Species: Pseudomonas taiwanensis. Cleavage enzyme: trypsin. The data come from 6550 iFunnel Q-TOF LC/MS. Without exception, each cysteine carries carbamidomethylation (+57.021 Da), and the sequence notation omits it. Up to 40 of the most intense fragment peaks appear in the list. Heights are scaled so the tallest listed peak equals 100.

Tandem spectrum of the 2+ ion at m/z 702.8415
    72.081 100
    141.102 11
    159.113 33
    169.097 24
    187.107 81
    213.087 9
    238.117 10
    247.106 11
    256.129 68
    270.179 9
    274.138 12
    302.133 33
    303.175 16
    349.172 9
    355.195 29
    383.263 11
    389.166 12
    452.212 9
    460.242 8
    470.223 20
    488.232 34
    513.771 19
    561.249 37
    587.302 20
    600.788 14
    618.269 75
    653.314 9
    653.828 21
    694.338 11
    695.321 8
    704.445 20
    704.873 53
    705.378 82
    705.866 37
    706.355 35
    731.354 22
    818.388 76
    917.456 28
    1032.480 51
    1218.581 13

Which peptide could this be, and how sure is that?
VSSVDVSLGPDSDK, probability 99%

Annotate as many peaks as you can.
72.081 Imm-V, 159.113 a2, 169.097 b2-H2O, 187.107 b2, 213.087 PD internal, 256.129 b3-H2O, 274.138 b3, 302.133 SVD internal, 349.172 y3, 355.195 b4-H2O, 389.166 SSVD internal, 460.242 a5, 470.223 b5-H2O, 488.232 b5, 561.249 y5, 587.302 b6, 600.788 y12-H2O^2+, 618.269 y6, 653.314 y13^2+, 731.354 y7, 818.388 y8, 917.456 y9, 1032.480 y10, 1218.581 y12

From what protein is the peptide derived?
RNA polymerase sigma factor RpoS (rpoS, A0ABR6VBG7), residues 225 to 238.

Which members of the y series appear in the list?
y3, y5, y6, y7, y8, y9, y10, y12 and y13.

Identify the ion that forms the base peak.
Ion Imm-V is the peak at m/z 72.081: the immonium ion of valine.